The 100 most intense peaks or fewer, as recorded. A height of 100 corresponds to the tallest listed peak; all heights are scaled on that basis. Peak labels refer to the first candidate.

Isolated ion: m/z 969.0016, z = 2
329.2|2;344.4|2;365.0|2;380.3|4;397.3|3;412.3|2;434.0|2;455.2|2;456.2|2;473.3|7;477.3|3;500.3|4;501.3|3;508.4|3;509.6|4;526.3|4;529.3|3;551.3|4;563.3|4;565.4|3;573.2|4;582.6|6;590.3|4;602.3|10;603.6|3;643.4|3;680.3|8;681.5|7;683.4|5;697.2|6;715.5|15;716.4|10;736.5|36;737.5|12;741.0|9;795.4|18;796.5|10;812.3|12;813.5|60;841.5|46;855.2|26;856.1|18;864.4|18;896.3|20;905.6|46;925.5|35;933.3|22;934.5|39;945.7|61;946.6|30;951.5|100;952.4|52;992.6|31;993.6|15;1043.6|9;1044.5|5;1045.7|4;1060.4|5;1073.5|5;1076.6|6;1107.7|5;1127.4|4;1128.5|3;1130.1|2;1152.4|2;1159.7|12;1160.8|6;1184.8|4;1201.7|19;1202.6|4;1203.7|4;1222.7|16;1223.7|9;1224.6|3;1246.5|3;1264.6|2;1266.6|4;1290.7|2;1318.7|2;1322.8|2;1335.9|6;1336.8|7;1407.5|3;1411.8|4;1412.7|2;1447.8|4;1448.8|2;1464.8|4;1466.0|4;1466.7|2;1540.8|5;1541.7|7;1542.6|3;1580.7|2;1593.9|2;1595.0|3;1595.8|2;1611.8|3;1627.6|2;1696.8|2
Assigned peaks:
- y3 +HIK, 397.3
- y4 +E, 526.3
- y6 +PI, 736.5
- y7 +K, 864.4
- y8 +Q, 992.6
- y9 +D, 1107.7
- y10 +S(fo), 1222.7
- y11 +I, 1335.9
- y12 +E, 1464.8
- y13 +E, 1593.9
- y15++ +QK, 925.5
- b3 +SQK, 344.4
- b4 +E, 473.3
- b5 +E, 602.3
- b6 +I, 715.5
- b8 +S(fo)D, 945.7
- b9 +Q, 1073.5
- b10 +K, 1201.7
- b12 +PI, 1411.8
- b13 +E, 1540.8
- b15++ +HI, 896.3
- y3-NH3, 380.3
- y4-H2O, 508.4
- y11-NH3, 1318.7
- y12-NH3, 1447.8
- b4-H2O, 455.2
- b7-H2O, 812.3
- b7-NH3, 813.5
- y6 isotope, 737.5
- b8 isotope, 946.6
- y8 isotope, 993.6
- b10 isotope, 1202.6
- y10 isotope, 1223.7
- b12 isotope, 1412.7
- y12-NH3 isotope, 1448.8
Sequences that fit:
- SQKEEIS(fo)DQKPIEHIK 90%
Theoretical neutral mass: 1935.9902 Da
Precursor mass error: -0.8 ppm
Bonds covered: 12 of 15
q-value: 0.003
Precursor neutral mass: 1935.989 Da
Order not shown by the fragments: Q2-K3, P11-I12, H14-I15

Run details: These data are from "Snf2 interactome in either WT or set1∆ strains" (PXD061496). The analysed material came from Saccharomyces cerevisiae. The protein sample was treated with trypsin for digestion. The instrument used was Orbitrap Fusion. The fragment scans are low resolution (about ±0.5 m/z).